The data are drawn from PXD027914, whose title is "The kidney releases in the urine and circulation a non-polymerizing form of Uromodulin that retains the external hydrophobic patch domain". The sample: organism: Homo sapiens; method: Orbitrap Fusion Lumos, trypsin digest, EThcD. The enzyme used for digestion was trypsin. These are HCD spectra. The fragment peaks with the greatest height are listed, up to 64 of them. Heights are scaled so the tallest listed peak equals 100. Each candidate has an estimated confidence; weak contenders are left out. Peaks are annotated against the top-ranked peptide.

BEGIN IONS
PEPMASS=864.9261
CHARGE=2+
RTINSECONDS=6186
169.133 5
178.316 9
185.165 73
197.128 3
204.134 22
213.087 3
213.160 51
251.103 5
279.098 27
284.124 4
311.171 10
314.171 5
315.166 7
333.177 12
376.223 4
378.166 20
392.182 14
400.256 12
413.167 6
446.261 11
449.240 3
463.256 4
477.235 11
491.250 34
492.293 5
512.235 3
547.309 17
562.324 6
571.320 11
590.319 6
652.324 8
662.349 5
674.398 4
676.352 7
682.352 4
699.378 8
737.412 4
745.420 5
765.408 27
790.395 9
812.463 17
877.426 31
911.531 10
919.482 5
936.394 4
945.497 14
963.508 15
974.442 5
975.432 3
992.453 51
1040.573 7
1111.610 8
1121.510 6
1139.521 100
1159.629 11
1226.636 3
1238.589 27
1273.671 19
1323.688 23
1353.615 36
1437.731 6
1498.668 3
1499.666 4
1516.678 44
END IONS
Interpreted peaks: 185.165 a2; 204.134 y2; 213.160 b2; 251.103 internal YD-CO; 279.098 internal YD; 315.166 y3-H2O; 333.177 y3; 376.223 b3; 378.166 internal YDV; 392.182 internal IYD; 446.261 y4; 463.256 a4; 491.250 b4; 547.309 y5; 562.324 a5; 590.319 b5; 676.352 y6; 790.395 y7; 877.426 y8; 974.442 y9-H2O; 975.432 y9-NH3; 992.453 y9; 1121.510 y10-H2O; 1139.521 y10; 1238.589 y11; 1353.615 y12; 1498.668 y13-H2O; 1499.666 y13-NH3; 1516.678 y13
Best candidate: VIYDVFDSNETLEGK (high, 90%)
Intensity explained: 68%
Cleavages seen: 12 of 14